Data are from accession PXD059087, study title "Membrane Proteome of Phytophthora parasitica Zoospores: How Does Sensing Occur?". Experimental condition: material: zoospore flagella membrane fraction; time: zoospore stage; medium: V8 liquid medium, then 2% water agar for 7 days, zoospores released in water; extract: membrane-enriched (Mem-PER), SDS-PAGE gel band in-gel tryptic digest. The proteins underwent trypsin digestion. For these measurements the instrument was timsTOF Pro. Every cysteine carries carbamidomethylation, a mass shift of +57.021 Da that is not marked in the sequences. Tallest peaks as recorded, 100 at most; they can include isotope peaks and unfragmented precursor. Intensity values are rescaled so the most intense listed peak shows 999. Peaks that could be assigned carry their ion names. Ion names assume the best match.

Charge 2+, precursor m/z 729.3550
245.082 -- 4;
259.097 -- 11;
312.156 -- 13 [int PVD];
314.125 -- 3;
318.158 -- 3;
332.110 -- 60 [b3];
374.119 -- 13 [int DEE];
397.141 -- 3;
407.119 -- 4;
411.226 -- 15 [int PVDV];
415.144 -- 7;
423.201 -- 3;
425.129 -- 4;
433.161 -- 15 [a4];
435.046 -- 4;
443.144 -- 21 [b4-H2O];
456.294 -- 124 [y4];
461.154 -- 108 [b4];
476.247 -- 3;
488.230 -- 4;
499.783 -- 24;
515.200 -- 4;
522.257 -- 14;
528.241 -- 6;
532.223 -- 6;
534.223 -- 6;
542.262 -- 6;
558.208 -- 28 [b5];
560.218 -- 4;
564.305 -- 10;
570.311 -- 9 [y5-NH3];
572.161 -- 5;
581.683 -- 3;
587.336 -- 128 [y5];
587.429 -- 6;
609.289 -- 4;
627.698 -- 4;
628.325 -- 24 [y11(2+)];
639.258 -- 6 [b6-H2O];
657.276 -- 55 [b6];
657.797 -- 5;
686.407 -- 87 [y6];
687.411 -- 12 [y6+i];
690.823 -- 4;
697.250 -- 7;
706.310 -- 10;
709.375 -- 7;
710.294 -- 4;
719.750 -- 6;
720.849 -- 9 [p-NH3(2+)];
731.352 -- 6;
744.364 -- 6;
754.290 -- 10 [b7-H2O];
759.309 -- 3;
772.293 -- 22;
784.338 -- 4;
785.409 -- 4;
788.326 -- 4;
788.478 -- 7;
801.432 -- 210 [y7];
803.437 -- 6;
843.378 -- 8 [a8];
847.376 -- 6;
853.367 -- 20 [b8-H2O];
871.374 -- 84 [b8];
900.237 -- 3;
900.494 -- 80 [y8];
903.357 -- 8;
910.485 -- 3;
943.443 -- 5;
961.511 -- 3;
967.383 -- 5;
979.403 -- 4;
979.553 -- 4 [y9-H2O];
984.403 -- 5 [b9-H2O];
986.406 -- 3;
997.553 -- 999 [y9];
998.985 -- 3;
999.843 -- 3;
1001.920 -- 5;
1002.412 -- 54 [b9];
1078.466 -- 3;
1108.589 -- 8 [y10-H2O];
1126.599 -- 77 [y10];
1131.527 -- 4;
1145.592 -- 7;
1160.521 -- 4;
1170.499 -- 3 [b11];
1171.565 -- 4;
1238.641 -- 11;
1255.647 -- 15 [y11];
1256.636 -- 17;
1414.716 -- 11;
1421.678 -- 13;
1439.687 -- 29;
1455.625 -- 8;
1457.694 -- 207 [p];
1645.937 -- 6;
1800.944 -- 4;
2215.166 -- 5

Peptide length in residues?
Its length is 13 residues.

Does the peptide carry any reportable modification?
No, none.

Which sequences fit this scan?
  SDEEPVDVMPAIR [99%]

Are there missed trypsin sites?
Missed cleavages: none.

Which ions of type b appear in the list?
b3, b4, b5, b6, b8, b9 and b11.

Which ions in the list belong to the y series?
y4, y5, y6, y7, y8, y9, y10 and y11.